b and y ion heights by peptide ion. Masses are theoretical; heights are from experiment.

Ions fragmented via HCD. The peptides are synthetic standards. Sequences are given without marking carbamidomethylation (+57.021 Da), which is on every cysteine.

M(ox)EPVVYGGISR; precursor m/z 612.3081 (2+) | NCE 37
175.119 110 y1
262.151 30 y2
277.085 170 b2
374.138 40 b3
432.257 40 y4
473.206 40 b4
474.269 20 y9++
489.278 280 y5
572.275 10 b5
652.341 599 y6
751.410 659 y7
850.478 210 y8
947.531 999 y9
1076.573 40 y10

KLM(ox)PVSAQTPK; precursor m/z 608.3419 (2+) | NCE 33
147.113 140 y1
242.186 90 b2
244.166 799 y2
345.213 170 y3
372.210 40 b7++
389.222 230 b3
414.235 90 y8++
473.272 70 y4
487.752 100 y9++
544.309 90 y5
585.343 50 b5
631.341 250 y6
672.375 40 b6
730.409 100 y7
743.412 90 b7
827.462 999 y8
871.471 100 b8
972.518 130 b9
974.498 170 y9
1069.571 10 b10
1087.582 70 y10

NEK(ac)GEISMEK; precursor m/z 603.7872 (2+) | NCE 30
147.113 140 y1
244.093 170 b2
276.155 100 y2
357.177 60 b6++
407.196 110 y3
414.198 260 b3
471.220 20 b4
482.244 180 y8++
494.228 340 y4
546.766 40 y9++
600.262 40 b5
607.312 210 y5
713.346 20 b6
736.355 110 y6
793.376 999 y7
963.482 509 y8
1092.524 20 y9

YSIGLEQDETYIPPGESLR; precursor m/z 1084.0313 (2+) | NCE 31
175.119 30 y1
251.103 20 b2
375.235 30 y3
421.208 20 b4
516.280 10 y9++
561.299 20 y5
658.352 60 y6
755.405 999 y7
868.489 80 y8
906.420 10 b8
1031.552 70 y9
1132.600 60 y10
1261.642 50 y11
1376.669 70 y12
1504.728 60 y13
1633.770 60 y14
1803.876 20 y16

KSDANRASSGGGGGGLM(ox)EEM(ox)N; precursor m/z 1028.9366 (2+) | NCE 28
280.096 400 y2
331.161 450 b3
409.139 150 y3
538.181 100 y4
672.342 150 b6
685.217 150 y5
686.832 100 b16++
743.379 200 b7
760.350 250 b17++
824.871 450 b18++
830.411 200 b8
855.322 100 y7
889.392 999 b19++
912.344 100 y8
917.444 250 b9
962.910 799 b20++
969.365 50 y9
974.465 200 b10
1026.387 50 y10
1031.486 150 b11
1083.408 50 y11
1088.508 150 b12
1140.430 50 y12
1145.529 100 b13
1202.551 100 b14
1227.462 100 y13
1259.572 50 b15
1372.656 150 b16

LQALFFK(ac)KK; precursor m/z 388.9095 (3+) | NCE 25
147.113 100 y1
242.150 400 b2
275.208 50 y2
296.694 20 y4++
313.187 80 b3
370.229 350 y5++
426.771 210 y6++
445.313 130 y3
462.289 999 y7++
526.319 410 y8++
592.382 320 y4
739.450 420 y5
852.534 110 y6
923.571 20 y7

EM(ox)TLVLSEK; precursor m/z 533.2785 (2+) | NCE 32
147.113 220 y1
276.155 160 y2
277.085 140 b2
363.187 799 y3
378.133 60 b3
468.757 20 y8++
476.271 969 y4
491.217 20 b4
575.340 999 y5
688.424 410 y6
789.472 719 y7
936.507 20 y8

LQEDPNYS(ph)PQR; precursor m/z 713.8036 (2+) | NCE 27
175.119 70 y1
242.150 889 b2
371.193 160 b3
400.230 300 y3
471.197 110 y7++
486.219 290 b4
567.229 110 y4
657.262 80 y10++
697.315 30 b6
730.292 70 y5
860.378 50 b7
941.388 999 y7
1056.415 280 y8
1185.457 410 y9